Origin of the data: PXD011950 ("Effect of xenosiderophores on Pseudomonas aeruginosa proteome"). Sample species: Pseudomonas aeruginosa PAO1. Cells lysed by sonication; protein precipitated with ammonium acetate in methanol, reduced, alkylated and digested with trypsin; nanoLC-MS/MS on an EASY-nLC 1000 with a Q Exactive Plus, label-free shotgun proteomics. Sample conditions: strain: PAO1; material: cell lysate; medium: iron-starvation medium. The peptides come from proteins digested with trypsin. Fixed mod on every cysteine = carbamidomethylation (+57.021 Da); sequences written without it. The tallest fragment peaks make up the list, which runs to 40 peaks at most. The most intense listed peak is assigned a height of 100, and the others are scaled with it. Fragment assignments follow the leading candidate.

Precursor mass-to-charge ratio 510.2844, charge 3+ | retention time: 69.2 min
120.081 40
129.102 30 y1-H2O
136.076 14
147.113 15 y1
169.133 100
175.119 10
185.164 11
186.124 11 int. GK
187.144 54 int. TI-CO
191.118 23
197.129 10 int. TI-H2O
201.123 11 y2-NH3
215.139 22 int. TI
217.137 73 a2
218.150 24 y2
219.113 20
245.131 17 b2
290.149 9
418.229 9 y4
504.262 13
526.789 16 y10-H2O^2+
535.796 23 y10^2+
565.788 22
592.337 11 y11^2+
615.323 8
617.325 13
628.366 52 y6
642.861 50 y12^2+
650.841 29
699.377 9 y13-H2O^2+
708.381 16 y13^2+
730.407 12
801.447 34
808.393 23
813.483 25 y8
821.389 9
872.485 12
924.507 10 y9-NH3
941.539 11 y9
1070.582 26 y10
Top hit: LMTIEQGKPLAEAK - 99%
PTMs: none
Theoretical neutral mass: 1527.8331 Da
Precursor mass error: -1.1 ppm
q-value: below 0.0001
Protein: Glutarate-semialdehyde dehydrogenase (davD, Q9I6M5)
Residues the ladder does not order: G7-K8, P9-L10, A11-E12
Probable second peptide in the scan: FAALQDAGVK (2+, m/z 510.28): 219.113: b2 | 290.149: b3 | 617.325: y6 | 730.407: y7 | 801.447: y8 | 872.485: y9